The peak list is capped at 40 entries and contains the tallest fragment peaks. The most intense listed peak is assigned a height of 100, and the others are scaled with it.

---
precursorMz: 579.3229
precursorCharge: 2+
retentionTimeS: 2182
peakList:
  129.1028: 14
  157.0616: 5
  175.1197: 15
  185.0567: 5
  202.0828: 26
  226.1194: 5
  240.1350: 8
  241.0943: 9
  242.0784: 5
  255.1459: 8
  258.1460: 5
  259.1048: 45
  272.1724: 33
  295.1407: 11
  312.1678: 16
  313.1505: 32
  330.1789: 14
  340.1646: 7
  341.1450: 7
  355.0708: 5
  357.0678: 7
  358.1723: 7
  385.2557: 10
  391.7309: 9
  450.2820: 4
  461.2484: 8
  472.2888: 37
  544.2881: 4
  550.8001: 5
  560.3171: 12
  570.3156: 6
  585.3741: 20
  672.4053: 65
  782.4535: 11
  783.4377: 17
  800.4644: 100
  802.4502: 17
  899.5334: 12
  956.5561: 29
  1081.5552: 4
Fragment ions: 175.1197 (y1 +R), 272.1724 (y2 +P), 385.2557 (y3 +L), 472.2888 (y4 +S), 585.3741 (y5 +L), 672.4053 (y6 +S), 800.4644 (y7 +Q), 899.5334 (y8 +V), 956.5561 (y9 +G), 202.0828 (b2 +SN), 259.1048 (b3 +G), 358.1723 (b4 +V), 255.1459 (y2-NH3), 782.4535 (y7-H2O), 783.4377 (y7-NH3), 391.7309 (y7-H2O++), 185.0567 (b2-NH3), 241.0943 (b3-H2O), 242.0784 (b3-NH3), 340.1646 (b4-H2O), 341.1450 (b4-NH3), 330.1789 (a4), 570.3156 (precursor-H2O++)
Rank 1: SNGVQSLSLPR
Probability correct: 90%
Not ruled out: nothing close
PTMs: none
Chemical formula: C48H84N16O17
Explained intensity: 76%
Backbone bonds with an ion: 9 of 10
Protein match: Vitrin (VIT, Q6UXI7)
Protein's organism: Homo sapiens
Measured neutral mass: 1156.631 Da
Order not fixed by the main ion series: S1-N2

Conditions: The sample under study is from Homo sapiens. Frag. method: HCD.